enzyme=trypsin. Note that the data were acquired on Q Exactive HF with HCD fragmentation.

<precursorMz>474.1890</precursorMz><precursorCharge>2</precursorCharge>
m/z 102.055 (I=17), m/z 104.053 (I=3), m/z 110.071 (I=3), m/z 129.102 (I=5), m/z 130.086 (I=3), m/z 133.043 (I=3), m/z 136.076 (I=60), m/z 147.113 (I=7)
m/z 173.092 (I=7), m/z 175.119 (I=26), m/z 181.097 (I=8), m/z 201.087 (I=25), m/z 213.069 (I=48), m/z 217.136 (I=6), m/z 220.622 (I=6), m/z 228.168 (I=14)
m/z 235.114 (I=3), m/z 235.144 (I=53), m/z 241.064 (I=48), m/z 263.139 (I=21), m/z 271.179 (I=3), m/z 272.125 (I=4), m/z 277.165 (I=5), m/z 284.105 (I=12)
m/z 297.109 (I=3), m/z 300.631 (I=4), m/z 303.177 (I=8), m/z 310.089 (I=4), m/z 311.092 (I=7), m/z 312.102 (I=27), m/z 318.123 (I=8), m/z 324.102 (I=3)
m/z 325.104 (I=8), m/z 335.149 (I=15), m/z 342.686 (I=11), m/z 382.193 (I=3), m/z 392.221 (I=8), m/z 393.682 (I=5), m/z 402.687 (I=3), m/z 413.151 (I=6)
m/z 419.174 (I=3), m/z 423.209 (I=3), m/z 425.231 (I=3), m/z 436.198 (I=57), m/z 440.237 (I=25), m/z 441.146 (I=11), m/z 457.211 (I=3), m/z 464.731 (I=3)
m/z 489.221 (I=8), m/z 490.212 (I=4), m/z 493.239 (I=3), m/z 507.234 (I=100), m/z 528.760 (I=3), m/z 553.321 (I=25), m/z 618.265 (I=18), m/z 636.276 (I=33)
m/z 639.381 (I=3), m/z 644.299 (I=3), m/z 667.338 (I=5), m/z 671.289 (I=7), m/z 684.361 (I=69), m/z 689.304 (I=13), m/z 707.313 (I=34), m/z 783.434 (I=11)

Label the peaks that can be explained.
ion	m/z
immonium E	102.055
immonium C(cam)	133.043
AT internal	173.092
y1	175.119
AE internal	201.087
a2	213.069
b2	241.064
AEA internal	272.125
a3	284.105
b3	312.102
y2-NH3	318.123
y2	335.149
y7-H2O++	393.682
y7++	402.687
a4	413.151
y3-NH3	419.174
y3	436.198
b4	441.146
y4-H2O	489.221
y4-NH3	490.212
y4	507.234
y5-H2O	618.265
y5	636.276
y6-H2O	689.304
y6	707.313

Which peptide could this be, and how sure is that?
C[+39.9949]PAEATC[+57.0215]R (prob. 90%)

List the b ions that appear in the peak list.
b2, b3 and b4.

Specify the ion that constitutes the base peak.
The ion at m/z 507.234 is y4, corresponding to the last 4 residues (ATCR), charge 1+.

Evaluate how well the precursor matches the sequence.
The expected m/z is 474.1891, making the error -0.3 ppm.